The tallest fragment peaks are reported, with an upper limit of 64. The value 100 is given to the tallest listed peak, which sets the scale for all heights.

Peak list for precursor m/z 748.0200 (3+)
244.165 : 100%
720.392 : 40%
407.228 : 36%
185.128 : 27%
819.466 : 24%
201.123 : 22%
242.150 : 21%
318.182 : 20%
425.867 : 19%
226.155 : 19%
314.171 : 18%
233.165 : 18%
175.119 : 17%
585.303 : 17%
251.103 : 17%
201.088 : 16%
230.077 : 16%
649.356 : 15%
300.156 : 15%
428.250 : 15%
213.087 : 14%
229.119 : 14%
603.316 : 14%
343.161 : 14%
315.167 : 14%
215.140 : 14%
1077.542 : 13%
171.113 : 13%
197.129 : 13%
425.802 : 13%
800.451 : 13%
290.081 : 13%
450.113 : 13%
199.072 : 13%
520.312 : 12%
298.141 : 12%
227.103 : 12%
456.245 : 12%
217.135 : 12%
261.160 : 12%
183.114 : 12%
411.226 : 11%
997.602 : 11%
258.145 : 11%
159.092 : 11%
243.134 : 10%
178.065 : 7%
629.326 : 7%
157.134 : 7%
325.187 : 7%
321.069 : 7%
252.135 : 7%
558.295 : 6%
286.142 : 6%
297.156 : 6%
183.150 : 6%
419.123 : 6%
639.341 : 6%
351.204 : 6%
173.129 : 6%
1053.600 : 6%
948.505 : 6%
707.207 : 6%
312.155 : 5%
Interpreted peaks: 244.165 is y2; 407.228 is y3; 520.312 is y4; 649.356 is y5; 720.392 is y6; 819.466 is y7; 948.505 is y8; 1077.542 is y9; 171.113 is b2; 286.142 is b3; 343.161 is b4; 456.245 is b5; 603.316 is b6; 226.155 is y2-H2O; 585.303 is b6-H2O; 258.145 is a3; 315.167 is a4; 428.250 is a5; 230.077 is internal GDG; 300.156 is internal EVA; 314.171 is internal AEL; 318.182 is internal GLF; 419.123 is internal C(cam)EE; 450.113 is internal Q(deam)C(cam)C(cam)
Interpretation: LGDGLFLQ(deam)C(cam)C(cam)EEVAELYPK
Assignment confidence: low
Alternatives: LGDGLFLQC(cam)C(cam)EEVAELYPK via the M+1 peak - low
Protein's organism: Homo sapiens

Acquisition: Species of origin: Homo sapiens. Conditions of this sample: material: eutopic endometrial stromal cells; clinical group: control (no endometriosis); method: SILAC spike-in standard, Q Exactive LC-MS/MS. Digested with trypsin. Fragmentation technique: HCD.